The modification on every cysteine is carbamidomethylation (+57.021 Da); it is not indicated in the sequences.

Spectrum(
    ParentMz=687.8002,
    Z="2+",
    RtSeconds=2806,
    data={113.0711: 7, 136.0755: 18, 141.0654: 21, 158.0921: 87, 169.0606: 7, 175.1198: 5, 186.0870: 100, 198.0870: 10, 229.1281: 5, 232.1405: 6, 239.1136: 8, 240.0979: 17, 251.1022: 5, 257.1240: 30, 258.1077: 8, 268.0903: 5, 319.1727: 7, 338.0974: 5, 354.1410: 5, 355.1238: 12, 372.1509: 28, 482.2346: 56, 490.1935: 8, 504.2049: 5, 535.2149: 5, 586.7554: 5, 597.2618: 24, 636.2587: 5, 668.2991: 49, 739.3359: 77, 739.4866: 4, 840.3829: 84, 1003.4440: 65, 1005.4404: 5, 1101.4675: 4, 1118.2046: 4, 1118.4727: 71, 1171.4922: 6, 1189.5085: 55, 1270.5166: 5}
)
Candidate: NAADYTAADYSGR - very high, 99%
Mods: none
Formula: C57H83N17O23
Calculated monoisotopic mass: 1373.5848 Da
Error: +0.8 ppm
Matched intensity: 91%
Bonds covered: 11 of 12
Interpreted peaks:
| m/z | ion |
|---|---|
| 136.0755 | Imm-Y |
| 158.0921 | a2 |
| 169.0606 | b2-17 |
| 175.1198 | y1 |
| 186.0870 | b2 |
| 229.1281 | a3 |
| 232.1405 | y2 |
| 239.1136 | b3-18 |
| 240.0979 | b3-17 |
| 251.1022 | internal YS |
| 257.1240 | b3 |
| 258.1077 | internal AAD |
| 319.1727 | y3 |
| 354.1410 | b4-18 |
| 355.1238 | b4-17 |
| 372.1509 | b4 |
| 482.2346 | y4 |
| 535.2149 | b5 |
| 597.2618 | y5 |
| 636.2587 | b6 |
| 668.2991 | y6 |
| 739.3359 | y7 |
| 840.3829 | y8 |
| 1003.4440 | y9 |
| 1118.4727 | y10 |
| 1171.4922 | y11-18 |
| 1189.5085 | y11 |

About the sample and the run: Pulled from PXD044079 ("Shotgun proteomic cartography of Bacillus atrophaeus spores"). Taxonomy: Bacillus atrophaeus ATCC 9372. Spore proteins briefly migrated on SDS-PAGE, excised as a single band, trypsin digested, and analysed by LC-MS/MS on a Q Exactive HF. Sample conditions: strain: ATCC 9372; material: spores; extract: SDS-PAGE single band, trypsin digest. The proteins had been digested by trypsin. Instrument: Q Exactive HF.